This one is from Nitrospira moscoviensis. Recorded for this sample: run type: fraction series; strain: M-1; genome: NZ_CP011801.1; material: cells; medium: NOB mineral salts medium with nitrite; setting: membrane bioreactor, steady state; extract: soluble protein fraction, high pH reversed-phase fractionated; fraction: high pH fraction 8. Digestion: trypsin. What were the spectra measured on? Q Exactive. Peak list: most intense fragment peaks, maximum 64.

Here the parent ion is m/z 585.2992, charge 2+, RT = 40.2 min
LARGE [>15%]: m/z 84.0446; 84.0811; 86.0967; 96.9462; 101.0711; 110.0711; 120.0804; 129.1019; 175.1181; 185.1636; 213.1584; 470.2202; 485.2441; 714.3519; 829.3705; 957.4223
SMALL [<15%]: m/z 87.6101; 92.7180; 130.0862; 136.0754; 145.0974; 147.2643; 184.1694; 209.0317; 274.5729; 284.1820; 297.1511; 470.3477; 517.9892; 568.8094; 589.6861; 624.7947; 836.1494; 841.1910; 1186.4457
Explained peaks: 175.1181 y(1) +R | 485.2441 y(3) +FY | 714.3519 y(5) +QT | 829.3705 y(6) +D | 957.4223 y(7) +Q | 213.1584 b(2) +VL | 470.2202 y(7)-H2O(2+) | 185.1636 a(2) | 84.0446 Q-NH3 immonium | 86.0967 L/I immonium | 101.0711 Q immonium | 120.0804 F immonium | 136.0754 Y immonium
Sequence: VLQDQTFYR
Estimated probability: 0.99
Formula: C53H80N14O16 | Monoisotopic mass: 1168.5877 Da | Share of listed intensity explained: 60% | Bond coverage: 5 of 8 | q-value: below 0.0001 | Observed mass: 1168.584 Da